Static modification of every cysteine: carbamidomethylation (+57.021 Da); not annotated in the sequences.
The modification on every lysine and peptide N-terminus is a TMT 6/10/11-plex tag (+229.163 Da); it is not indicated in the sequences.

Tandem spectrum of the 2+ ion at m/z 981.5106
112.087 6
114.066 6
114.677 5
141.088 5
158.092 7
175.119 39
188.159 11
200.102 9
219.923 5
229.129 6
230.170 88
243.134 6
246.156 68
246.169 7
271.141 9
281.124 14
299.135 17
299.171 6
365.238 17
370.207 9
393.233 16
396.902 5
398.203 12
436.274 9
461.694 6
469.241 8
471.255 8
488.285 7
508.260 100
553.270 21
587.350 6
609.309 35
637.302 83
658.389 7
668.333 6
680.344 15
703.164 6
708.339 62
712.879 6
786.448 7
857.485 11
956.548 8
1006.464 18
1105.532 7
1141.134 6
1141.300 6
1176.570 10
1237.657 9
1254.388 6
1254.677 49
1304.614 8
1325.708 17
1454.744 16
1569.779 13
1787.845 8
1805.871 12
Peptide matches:
  YDEAPSNVAQAVIEAR | 99%
Modifications: only the fixed ones
Mass error: +0.5 ppm
Backbone bonds with an ion: 12 of 15
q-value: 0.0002
Precursor neutral mass: 1961.007 Da
Order taken from the database: P5-N7, I13-E14
Peak labels: 175.119: y1; 246.156: y2; 488.285: y4; 587.350: y5; 658.389: y6; 786.448: y7; 857.485: y8; 956.548: y9; 1254.677: y12; 1325.708: y13; 1454.744: y14; 1569.779: y15; 393.233: b1; 508.260: b2; 637.302: b3; 708.339: b4; 1006.464: b7; 1105.532: b8; 1176.570: b9; 1304.614: b10; 158.092: y1-17; 229.129: y2-17; 471.255: y4-17; 1237.657: y12-17; 365.238: a1; 609.309: a3; 680.344: a4; 200.102: int. AQ; 243.134: int. IE; 271.141: int. AQA; 281.124: int. PSN-18; 299.135: int. PSN; 299.171: int. VAQ; 370.207: int. VAQA; 398.203: int. PSNV; 469.241: int. PSNVA; 112.087: R-17 immonium; 230.170: tag ion

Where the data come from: The protease used was trypsin.